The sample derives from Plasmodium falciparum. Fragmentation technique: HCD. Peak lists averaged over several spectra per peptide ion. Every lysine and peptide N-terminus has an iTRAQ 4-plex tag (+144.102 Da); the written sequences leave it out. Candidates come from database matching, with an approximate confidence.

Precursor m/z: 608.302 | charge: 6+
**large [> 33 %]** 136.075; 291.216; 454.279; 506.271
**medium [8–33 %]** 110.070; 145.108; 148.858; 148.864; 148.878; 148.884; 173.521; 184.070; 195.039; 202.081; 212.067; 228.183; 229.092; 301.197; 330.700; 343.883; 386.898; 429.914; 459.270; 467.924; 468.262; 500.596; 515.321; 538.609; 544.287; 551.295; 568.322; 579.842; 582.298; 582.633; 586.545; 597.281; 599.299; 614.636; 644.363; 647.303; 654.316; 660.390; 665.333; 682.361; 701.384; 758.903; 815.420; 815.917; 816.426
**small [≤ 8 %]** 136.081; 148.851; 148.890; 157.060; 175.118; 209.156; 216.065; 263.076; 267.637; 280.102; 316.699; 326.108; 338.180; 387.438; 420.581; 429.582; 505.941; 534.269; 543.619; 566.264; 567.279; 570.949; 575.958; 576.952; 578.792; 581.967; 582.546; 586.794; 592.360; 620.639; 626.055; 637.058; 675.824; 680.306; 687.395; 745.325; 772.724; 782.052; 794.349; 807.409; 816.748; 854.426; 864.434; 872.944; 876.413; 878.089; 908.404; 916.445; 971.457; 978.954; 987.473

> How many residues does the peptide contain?
25 residues long.

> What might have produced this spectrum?
KENPKEENDNNNDNKSNSNSNNNYK
Probability correct: 0.99

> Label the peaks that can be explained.
mz,ion
136.075,imm Y
145.108,whole tag
184.070,SN-H2O internal
202.081,SN internal
209.156,b1++
229.092,NN internal
291.216,y1
330.700,b3++
343.883,b5+++
386.898,b6+++
429.914,b7+++
454.279,y2
467.924,b8+++
468.262,b8+++ 13C
506.271,b9+++
515.321,b5++
544.287,b10+++
551.295,y3-NH3
568.322,y3
579.842,b6++
582.298,b11+++
582.633,b11+++ 13C
644.363,b7++
660.390,b3
665.333,y4-NH3
682.361,y4
701.384,b8++
758.903,b9++
807.409,b10-NH3++
815.917,b10++
816.426,b16+++
816.748,b16+++ 13C
854.426,b17+++
864.434,b11-NH3++
872.944,b11++
978.954,b13-NH3++
987.473,b13++